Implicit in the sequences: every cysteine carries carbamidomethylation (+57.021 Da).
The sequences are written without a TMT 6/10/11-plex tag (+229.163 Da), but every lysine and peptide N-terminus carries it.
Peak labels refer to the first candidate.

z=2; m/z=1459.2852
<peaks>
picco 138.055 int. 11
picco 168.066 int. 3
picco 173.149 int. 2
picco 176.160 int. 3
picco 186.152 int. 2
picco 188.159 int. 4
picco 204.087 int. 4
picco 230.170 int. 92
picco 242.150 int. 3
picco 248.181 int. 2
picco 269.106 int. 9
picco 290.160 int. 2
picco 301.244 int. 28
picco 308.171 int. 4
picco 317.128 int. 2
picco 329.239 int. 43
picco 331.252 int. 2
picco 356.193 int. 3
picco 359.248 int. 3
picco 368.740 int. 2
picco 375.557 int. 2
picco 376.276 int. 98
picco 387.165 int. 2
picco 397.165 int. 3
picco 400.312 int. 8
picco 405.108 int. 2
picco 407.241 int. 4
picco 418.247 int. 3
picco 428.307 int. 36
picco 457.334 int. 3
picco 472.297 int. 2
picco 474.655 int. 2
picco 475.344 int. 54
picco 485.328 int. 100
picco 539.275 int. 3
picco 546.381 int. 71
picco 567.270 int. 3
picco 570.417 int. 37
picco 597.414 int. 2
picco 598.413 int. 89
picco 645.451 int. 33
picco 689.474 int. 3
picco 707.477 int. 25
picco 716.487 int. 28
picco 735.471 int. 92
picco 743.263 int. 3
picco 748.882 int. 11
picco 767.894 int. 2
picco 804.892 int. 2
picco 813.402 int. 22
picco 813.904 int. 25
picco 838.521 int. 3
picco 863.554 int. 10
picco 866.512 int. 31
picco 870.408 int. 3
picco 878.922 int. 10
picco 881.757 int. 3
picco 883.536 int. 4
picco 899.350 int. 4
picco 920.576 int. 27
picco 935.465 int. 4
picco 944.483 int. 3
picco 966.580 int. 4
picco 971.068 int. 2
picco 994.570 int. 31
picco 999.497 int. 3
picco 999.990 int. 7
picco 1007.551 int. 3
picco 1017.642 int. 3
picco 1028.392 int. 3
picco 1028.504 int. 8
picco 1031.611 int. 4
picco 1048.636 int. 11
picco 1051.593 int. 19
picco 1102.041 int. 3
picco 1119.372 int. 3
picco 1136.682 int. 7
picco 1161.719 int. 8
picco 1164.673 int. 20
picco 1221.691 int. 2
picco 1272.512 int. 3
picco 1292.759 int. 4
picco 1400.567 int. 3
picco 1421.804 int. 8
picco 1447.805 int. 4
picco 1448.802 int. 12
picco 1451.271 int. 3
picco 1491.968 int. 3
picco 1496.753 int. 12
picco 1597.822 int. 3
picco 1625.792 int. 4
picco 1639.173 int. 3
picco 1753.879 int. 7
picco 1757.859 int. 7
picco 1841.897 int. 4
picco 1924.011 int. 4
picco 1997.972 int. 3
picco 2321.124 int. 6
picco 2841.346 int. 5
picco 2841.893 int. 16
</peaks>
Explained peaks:
230.170: whole tag
242.150: internal LQ
269.106: internal HM
301.244: a1+
308.171: internal GIH
317.128: internal MQG
329.239: b1+
356.193: internal QGLG
359.248: y1-NH3+
376.276: y1+
397.165: internal HMQ
400.312: a2+
405.108: internal CDE
407.241: internal VGIH
428.307: b2+
457.334: a3+
475.344: y2+
485.328: b3+
546.381: y3+
570.417: a4+
598.413: b4+
645.451: y4+
707.477: a5+
716.487: y5+
735.471: b5+
748.882: b12++
804.892: b13-NH3++
813.402: b13++
813.904: b13++ isotope
838.521: a6+
863.554: y6+
866.512: b6+
870.408: b14-NH3++
878.922: b14++
920.576: y7+
935.465: b15++
966.580: a7+
994.570: b7+
999.497: b16++
999.990: b16++ isotope
1031.611: y8-NH3+
1048.636: y8+
1051.593: b8+
1136.682: a9+
1161.719: y9+
1164.673: b9+
1221.691: b10+
1292.759: y10+
1421.804: y11+
1496.753: b12+
1625.792: b13+
1753.879: y14+
1997.972: b16+
Peptide: VVGIHMQGLGCDEMLQGFAVAVK (very strong)
PTMs: only the fixed ones; Theoretical neutral mass: 2916.5430 Da; Residues whose order the peaks leave open: C11-D12

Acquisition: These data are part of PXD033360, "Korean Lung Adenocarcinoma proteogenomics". The sample material stems from Homo sapiens. Digestion protease: trypsin. Spectra from Q Exactive, fragmentation method HCD.